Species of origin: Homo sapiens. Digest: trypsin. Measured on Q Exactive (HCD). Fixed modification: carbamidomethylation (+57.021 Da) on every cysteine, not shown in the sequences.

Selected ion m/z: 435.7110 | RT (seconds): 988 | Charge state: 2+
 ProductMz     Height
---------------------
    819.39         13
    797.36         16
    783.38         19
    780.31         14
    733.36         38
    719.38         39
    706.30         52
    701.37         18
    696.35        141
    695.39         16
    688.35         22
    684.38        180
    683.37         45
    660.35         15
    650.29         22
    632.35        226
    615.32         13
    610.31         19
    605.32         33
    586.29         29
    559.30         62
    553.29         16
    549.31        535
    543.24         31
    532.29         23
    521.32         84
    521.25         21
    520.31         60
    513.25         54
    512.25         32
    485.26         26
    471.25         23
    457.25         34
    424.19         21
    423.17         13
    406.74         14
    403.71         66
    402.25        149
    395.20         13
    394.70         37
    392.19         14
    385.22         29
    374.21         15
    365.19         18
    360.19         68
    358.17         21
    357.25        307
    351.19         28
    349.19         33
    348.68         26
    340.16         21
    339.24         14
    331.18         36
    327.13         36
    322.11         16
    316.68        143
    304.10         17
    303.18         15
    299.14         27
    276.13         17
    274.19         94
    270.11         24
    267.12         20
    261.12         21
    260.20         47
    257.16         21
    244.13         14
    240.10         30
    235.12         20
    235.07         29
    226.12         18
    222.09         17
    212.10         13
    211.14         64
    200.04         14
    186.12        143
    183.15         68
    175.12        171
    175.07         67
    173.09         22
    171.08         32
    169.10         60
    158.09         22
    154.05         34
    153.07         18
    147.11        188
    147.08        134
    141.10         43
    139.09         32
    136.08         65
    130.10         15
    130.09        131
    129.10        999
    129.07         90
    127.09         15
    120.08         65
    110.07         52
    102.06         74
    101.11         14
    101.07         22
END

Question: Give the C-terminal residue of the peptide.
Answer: R, arginine.

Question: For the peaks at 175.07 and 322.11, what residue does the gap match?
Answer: The gap amounts to 147.04; the matching residue is methionine (M) with oxidation at residue mass 147.04.

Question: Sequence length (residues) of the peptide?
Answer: It has 7 residues.

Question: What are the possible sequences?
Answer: SSM(ox)FQVR
Conf.: 99%

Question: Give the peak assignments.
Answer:
549.31	y4+
632.35	y5-CH4SO+
175.12	y1+
402.25	y3+
316.68	y5-CH4SO++
696.35	y5+
147.08	a2+
274.19	y2+
360.19	y6-CH4SO++
175.07	b2+
403.71	p-CH4SO++
120.08	immonium F
719.38	y6-CH4SO+
385.22	y3-NH3+
348.68	y5++
532.29	y4-NH3+
158.09	y1-NH3+
101.07	immonium Q
257.16	y2-NH3+
340.16	y5-NH3++
783.38	y6+
304.10	b3-H2O+
322.11	b3+
392.19	y6++
423.17	internal M(ox)FQ
Probably mixed in: GKYYPLK, charge 2, m/z 434.75; its peaks: y1+ 147.11, b2+ 186.12, y2+ 260.20, b3+ 349.19, y3+ 357.25, b4+ 512.25, y4+ 520.31, y5+ 683.37